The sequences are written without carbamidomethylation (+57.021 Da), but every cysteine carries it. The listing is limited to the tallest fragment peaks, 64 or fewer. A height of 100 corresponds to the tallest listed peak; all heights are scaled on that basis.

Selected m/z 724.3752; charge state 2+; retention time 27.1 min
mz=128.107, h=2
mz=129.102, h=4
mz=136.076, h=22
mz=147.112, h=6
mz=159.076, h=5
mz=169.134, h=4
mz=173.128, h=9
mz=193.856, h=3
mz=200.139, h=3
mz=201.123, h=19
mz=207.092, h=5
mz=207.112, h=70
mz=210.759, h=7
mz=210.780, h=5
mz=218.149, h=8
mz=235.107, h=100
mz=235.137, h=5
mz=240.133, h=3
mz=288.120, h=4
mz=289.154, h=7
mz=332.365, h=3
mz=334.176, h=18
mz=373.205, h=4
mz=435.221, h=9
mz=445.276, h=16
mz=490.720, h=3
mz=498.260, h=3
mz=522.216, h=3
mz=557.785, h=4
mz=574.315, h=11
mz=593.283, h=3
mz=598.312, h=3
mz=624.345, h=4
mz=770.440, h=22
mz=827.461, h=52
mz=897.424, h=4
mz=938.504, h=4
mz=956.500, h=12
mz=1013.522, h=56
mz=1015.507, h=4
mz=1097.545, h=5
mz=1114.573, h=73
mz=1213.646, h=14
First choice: AYVTGEGPVENLAK
Estimated confidence: confident, 99%
Elemental formula: C64H102N16O22; Calculated monoisotopic mass: 1446.7355 Da; Intensity explained: 88%; Bond coverage: 10 of 13; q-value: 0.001; Observed mass: 1446.736 Da; Residues the ladder does not order: A1-Y2, P8-V9, N11-L12
Peak labels: 129.102 (y1-H2O), 136.076 (Y immonium), 147.112 (y1), 159.076 (int TG), 200.139 (y2-H2O), 201.123 (y2-NH3), 207.112 (a2), 218.149 (y2), 235.107 (b2), 288.120 (int TGE), 334.176 (b3), 435.221 (b4), 445.276 (y4), 498.260 (y10-H2O++), 557.785 (y11++), 574.315 (y5), 598.312 (y12-H2O++), 770.440 (y7), 827.461 (y8), 938.504 (y9-H2O), 956.500 (y9), 1013.522 (y10), 1097.545 (y11-NH3), 1114.573 (y11), 1213.646 (y12)

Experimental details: Organism(s): Arabidopsis thaliana. Sample details: strain: Col-0; genotype: wild type; material: thylakoid grana fraction. Proteolysis was carried out with trypsin. Run on Q Exactive, fragmented with HCD.